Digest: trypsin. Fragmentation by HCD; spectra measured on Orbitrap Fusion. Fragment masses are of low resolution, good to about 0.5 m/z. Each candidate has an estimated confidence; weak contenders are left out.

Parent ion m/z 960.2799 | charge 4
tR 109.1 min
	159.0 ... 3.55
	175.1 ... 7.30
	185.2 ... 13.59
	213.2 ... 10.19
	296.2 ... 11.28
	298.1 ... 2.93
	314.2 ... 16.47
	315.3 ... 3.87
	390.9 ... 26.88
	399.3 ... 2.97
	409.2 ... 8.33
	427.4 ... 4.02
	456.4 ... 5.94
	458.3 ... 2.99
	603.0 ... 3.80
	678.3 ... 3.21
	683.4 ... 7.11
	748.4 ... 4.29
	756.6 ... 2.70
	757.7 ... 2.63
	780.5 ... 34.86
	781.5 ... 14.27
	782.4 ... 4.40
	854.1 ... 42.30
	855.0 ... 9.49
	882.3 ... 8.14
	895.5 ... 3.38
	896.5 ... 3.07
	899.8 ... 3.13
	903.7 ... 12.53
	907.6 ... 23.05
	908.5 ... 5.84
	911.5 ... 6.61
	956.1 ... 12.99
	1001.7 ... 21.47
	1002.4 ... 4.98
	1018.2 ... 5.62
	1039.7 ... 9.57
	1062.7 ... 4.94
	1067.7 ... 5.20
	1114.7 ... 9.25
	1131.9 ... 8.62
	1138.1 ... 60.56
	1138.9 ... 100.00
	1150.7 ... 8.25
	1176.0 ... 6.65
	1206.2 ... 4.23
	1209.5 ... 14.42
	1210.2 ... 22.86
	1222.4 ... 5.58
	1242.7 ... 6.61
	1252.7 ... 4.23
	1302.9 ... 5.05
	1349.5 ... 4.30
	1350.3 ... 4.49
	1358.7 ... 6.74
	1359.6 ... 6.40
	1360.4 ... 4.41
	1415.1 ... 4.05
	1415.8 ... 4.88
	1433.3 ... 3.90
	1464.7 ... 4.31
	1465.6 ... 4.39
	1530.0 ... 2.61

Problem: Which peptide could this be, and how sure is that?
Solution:
  LVTLPEAIHFLTEIQVLDVRENPSLVMPPKPADR (firm)

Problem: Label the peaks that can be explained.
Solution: 175.1 (y1), 185.2 (a2), 213.2 (b2), 296.2 (b3-H2O), 314.2 (b3), 390.9 (y7 2+), 399.3 (a4), 409.2 (b4-H2O), 427.4 (b4), 456.4 (y8 2+), 458.3 (y4), 683.4 (y6), 780.5 (y7), 781.5 (y7 isotope), 903.7 (y16 2+), 911.5 (y8), 956.1 (prec-H2O 4+), 1001.7 (y26 3+), 1138.1 (y30 3+), 1209.5 (b21 2+ or y32 3+), 1302.9 (y23 2+), 1530.0 (b27 2+)

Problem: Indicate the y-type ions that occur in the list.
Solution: y1, y4, y6, y7, y8, y16, y23, y26 and y30.

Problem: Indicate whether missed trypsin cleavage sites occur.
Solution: 1, after R20.

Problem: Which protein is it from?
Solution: Protein flightless-1 homolog (Flii, Q9JJ28), residues 352 to 385.